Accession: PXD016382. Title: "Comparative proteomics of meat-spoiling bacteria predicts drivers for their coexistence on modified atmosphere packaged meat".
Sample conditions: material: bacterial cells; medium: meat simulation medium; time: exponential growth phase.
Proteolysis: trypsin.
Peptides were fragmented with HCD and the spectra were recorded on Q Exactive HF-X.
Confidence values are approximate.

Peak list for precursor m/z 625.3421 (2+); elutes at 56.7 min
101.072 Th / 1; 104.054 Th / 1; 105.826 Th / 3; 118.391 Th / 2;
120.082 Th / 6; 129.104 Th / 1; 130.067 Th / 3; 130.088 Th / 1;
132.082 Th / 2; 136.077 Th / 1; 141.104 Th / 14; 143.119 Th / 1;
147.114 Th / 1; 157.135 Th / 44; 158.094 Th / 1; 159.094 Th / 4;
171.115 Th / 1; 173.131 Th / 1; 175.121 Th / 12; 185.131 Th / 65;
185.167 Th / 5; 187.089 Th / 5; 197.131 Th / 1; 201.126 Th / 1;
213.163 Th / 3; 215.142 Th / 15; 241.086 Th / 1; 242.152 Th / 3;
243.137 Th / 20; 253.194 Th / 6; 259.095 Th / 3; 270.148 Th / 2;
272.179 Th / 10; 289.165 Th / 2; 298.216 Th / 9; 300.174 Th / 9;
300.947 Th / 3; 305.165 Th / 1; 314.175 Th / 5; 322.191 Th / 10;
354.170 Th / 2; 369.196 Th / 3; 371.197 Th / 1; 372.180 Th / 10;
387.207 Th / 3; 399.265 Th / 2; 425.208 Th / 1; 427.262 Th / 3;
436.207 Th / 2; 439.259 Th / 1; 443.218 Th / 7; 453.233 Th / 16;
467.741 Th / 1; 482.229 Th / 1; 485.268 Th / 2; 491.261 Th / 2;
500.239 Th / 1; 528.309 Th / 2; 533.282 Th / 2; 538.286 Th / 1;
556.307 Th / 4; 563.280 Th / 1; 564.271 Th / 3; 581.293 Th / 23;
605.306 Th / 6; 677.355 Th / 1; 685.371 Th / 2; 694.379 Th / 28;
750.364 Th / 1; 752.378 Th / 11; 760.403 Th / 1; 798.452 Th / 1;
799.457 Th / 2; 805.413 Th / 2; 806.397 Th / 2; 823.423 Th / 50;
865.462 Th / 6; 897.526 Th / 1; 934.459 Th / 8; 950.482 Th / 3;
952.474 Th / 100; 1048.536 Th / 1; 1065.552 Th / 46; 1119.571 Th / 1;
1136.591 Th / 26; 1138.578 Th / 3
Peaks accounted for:
mz,ion
952.474,y(7)
185.131,b(2)
823.423,y(6)
1065.552,y(8)
157.135,a(2)
694.379,y(5)
1136.591,y(9)
581.293,y(4)
243.137,IE internal
453.233,y(3)
215.142,IE-28 internal
175.121,y(1)
322.191,y(2)
372.180,IEE internal
298.216,b(3)
934.459,y(7)-18
443.218,AIEE internal
120.082,immonium F
314.175,AIE internal
556.307,b(5)
427.262,b(4)
242.152,LQ internal
259.095,EE internal
564.271,y(4)-17
354.170,IEE-18 internal
533.282,y(8)^2
805.413,y(6)-18
806.397,y(6)-17
399.265,a(4)
485.268,IEEL internal
528.309,a(5)
436.207,y(3)-17
104.054,immonium M
677.355,y(5)-17
371.197,ELQ internal
101.072,immonium Q
563.280,y(4)-18
305.165,y(2)-17
158.094,y(1)-17
1119.571,y(9)-17
241.086,EE-18 internal
500.239,EELQ internal
Candidates:
- IAIEELQMFR | 0.99
PTMs: none; Calculated monoisotopic mass: 1248.6536 Da; Mass error: +12.8 ppm; Intensity explained: 80%; Taxon: Leuconostoc gasicomitatum; Precursor neutral mass: 1248.670 Da
Likely also present: LWSLFNTTNR [z=2] - y(2) 289.165, b(2) 300.174, b(3) 387.207, y(4) 491.261, y(5) 605.306, y(6) 752.378, y(7) 865.462, y(9) 1138.578